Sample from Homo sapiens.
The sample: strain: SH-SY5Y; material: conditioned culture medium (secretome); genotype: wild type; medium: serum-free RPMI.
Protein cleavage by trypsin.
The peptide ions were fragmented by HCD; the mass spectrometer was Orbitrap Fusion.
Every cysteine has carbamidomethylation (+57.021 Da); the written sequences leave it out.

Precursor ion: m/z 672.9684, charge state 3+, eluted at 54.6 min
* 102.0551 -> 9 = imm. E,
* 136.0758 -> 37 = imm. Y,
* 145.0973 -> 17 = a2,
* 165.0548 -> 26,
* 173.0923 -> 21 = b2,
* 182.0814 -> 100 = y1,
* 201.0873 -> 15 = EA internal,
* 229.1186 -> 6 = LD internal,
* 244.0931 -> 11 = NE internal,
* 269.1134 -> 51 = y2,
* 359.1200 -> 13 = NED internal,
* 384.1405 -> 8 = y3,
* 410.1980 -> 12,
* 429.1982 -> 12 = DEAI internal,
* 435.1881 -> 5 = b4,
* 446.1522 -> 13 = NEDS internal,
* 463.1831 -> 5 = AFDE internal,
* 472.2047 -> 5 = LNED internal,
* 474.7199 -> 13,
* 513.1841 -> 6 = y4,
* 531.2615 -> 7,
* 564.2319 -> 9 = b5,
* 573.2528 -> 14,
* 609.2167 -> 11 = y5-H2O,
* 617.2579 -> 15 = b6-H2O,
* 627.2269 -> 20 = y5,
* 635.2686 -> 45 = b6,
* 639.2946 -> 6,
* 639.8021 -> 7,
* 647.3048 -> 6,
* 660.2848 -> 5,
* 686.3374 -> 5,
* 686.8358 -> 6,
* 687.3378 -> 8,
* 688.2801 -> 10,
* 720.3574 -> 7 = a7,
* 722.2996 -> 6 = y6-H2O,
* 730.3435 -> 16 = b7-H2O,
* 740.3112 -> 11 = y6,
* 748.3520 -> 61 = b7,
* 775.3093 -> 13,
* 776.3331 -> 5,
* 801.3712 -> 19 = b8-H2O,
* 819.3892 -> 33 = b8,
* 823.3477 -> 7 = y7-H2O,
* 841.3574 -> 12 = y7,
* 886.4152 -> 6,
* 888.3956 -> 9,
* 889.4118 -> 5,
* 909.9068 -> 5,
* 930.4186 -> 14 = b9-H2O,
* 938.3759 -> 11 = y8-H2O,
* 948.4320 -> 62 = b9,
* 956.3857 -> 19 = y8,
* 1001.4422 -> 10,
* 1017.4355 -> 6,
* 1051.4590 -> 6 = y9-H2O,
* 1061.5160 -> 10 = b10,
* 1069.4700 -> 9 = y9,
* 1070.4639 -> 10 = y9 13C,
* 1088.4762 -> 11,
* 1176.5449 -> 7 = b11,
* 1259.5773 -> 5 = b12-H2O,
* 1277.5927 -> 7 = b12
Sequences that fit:
* TAFDEAIAELDTLNEDSY | confident, 99%
Mods: none; Formula: C87H129N19O36; Theoretical neutral mass: 2015.8848 Da; Precursor mass error: -0.7 ppm; Explained intensity: 80%; Bonds covered: 15 of 17; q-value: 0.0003; Taxon: Homo sapiens; Observed mass: 2015.883 Da; Cleavage: one end was not made by the enzyme; Order not fixed by the main ion series: T1-A2, F3-D4